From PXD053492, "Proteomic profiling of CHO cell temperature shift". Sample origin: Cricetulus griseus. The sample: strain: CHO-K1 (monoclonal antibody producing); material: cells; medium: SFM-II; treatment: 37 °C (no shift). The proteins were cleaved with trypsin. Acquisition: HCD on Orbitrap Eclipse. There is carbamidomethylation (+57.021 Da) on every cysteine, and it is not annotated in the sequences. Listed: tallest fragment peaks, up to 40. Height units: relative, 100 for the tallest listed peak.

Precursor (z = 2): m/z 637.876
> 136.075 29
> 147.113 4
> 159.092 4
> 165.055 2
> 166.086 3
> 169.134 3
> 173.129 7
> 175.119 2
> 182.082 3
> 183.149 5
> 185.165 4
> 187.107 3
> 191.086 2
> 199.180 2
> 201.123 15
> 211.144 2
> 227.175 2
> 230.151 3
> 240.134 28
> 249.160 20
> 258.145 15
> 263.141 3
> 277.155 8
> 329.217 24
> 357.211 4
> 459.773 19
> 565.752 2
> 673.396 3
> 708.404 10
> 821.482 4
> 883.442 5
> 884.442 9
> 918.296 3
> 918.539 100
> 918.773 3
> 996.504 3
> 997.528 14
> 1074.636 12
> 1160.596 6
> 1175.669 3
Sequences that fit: {"VTGVPLGYLLSR": "secure, 99%"}
Modifications: none
Molecular formula: C59H99N15O16
Monoisotopic mass: 1273.7394 Da
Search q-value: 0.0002
Peak assignments:
mz,ion
175.119,y1+
708.404,y6+
821.482,y7+
918.539,y8+
459.773,y8++
1074.636,y10+
1175.669,y11+
201.123,b2+
258.145,b3+
357.211,b4+
240.134,b3-H2O+
173.129,a2+
230.151,a3+
329.217,a4+
183.149,internal PL-CO
199.180,internal LL-CO
211.144,internal PL
227.175,internal LL
249.160,internal YL-CO
277.155,internal YL
136.075,Y immonium